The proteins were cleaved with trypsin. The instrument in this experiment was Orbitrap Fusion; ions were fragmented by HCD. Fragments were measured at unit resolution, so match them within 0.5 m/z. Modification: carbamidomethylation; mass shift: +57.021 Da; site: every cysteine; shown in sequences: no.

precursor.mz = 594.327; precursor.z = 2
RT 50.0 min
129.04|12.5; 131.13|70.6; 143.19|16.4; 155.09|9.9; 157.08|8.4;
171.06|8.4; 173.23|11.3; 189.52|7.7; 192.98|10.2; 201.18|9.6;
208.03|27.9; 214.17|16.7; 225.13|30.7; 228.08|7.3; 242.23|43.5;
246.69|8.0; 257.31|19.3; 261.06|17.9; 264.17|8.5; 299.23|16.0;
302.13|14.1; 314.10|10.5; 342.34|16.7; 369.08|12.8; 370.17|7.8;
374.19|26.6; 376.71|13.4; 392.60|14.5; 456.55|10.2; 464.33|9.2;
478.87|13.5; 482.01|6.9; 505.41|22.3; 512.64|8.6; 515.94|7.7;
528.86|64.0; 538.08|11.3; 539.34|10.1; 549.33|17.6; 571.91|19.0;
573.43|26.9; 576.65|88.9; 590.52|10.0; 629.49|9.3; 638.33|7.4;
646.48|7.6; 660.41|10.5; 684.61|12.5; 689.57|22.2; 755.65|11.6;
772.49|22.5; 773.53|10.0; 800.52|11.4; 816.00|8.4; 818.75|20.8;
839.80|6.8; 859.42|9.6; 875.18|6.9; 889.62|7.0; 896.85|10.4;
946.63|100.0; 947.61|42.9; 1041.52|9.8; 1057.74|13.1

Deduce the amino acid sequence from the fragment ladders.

The precursor has m/z 594.327 and charge 2+, which gives a neutral mass of 1186.639 Da.

y series, reading in from the C-terminus, initial value water plus a proton (19.018):
y2 261.06: +242.04 = possibly E + L/I, or K/Q + N (order not shown)
y3 374.19: +113.13 = L/I
y4 505.41: +131.22 = M
y5 576.65: +71.24 = A
y6 689.57: +112.92 = L/I
y7 818.75: +129.18 = E
y8 889.62: +70.87 = A
y9 946.63: +57.01 = G
Step from the last y ion to MH+: 241.02 = possibly K/Q + L/I (order not shown)

Here is the b series, read from the N-terminus and starting from a proton (1.007):
b2 242.23: +241.22 = possibly K/Q + L/I (order not shown)
b3 299.23: +57.00 = G
b(n) 1041.52: +742.29 = a gap, left open
Subtract the last b ion from the whole peptide (MH+, less water): 128.12 = K/Q

Across the two ladders, b 1041.52 to the complement of y 261.06: 113.93 = N

These steps get as far as [241.22]GAELAMLN(K/Q), leaving the gaps open. I and L are not distinguished.

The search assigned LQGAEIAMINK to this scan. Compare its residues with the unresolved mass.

241.22: LQ, 241.143 by calculation
Its calculated mass is 1186.638 Da, and the precursor gives 1186.639.

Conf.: firm
Explained peaks:
- 214.17: a2
- 225.13: b2-NH3
- 242.23: b2
- 261.06: y2
- 299.23: b3
- 342.34: a4
- 374.19: y3
- 505.41: y4
- 528.86: y10-H2O^2+
- 538.08: y10^2+
- 576.65: y5
- 689.57: y6
- 800.52: y7-H2O
- 818.75: y7
- 889.62: y8
- 946.63: y9
- 947.61: y9 M+1
- 1041.52: b10
- 1057.74: y10-NH3